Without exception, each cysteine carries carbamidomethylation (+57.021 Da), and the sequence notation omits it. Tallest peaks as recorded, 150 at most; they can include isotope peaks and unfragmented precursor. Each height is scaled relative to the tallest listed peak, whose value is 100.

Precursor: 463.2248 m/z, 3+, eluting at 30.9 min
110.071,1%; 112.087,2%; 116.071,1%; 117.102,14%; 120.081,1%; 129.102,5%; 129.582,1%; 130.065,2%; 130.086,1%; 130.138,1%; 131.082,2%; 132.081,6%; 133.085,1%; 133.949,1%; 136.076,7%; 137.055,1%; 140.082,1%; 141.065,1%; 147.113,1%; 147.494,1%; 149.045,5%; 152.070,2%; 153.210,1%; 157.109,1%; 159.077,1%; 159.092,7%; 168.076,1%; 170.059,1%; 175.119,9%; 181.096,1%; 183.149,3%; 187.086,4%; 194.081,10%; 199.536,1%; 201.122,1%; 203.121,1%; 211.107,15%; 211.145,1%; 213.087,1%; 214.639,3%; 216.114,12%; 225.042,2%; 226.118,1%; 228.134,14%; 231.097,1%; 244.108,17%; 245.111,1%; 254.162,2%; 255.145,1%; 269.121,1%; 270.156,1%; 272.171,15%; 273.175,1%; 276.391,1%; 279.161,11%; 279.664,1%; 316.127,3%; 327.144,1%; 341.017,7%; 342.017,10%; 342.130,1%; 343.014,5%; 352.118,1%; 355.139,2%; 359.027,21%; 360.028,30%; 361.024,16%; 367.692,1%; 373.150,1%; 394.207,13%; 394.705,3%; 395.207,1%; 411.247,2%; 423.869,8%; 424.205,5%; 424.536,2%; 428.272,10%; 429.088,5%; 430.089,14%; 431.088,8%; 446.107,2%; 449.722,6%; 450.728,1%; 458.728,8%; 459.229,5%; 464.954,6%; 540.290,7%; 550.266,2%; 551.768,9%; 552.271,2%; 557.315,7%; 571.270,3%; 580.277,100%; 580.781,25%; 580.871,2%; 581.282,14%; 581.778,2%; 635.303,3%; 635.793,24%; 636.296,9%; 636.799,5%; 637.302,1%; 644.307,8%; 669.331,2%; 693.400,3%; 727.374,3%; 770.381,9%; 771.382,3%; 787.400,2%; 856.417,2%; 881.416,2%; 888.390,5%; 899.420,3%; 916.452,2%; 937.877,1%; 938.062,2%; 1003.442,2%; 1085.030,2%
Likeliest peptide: VQGWETEERPR isolated at M+1, probable
Chemical formula: C59H91N19O20; Share of listed intensity explained: 61%; Bonds covered: 9 of 10; Taxon: Homo sapiens; Observed mass: 1386.653 Da (M+1 peak); Order not shown by the fragments: T6-E7
Ion assignments: 580.277 is y9++; 580.781 is y9++ isotope; 635.793 is y10-NH3++; 244.108 is int GW; 211.107 is b2-NH3; 272.171 is y2; 581.282 is y9++ 2nd isotope; 228.134 is b2; 394.207 is y6++; 216.114 is int GW-CO; 279.161 is y4++; 428.272 is y3; 175.119 is y1; 551.768 is y8++; 770.381 is y6-NH3; 636.296 is y10-NH3++ isotope; 644.307 is y10++; 458.728 is y7++; 540.290 is y4-NH3; 557.315 is y4; 159.092 is immonium W; 449.722 is y7-H2O++; 636.799 is y10-NH3++ 2nd isotope; 459.229 is y7++ isotope; 394.705 is y6++ isotope; 214.639 is y3++; 635.303 is y10-H2O++; 771.382 is y6-NH3 isotope; 899.420 is y7-NH3; 316.127 is int WE; 571.270 is y9-H2O++; 411.247 is y3-NH3; 355.139 is int GWE-H2O; 112.087 is immonium R-NH3; 552.271 is y8++ isotope; 669.331 is y5-NH3; 254.162 is y2-H2O; 787.400 is y6; 916.452 is y7; 255.145 is y2-NH3; 637.302 is y10-NH3++ 3rd isotope; 213.087 is int ET-H2O; 373.150 is int GWE; 231.097 is int ET; 245.111 is int GW isotope; 395.207 is y6++ 2nd isotope; 279.664 is y4++ isotope; 273.175 is y2 isotope; 270.156 is y4-H2O++; 157.109 is y1-H2O

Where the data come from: Taxon: Homo sapiens. Method used for fragmentation: HCD.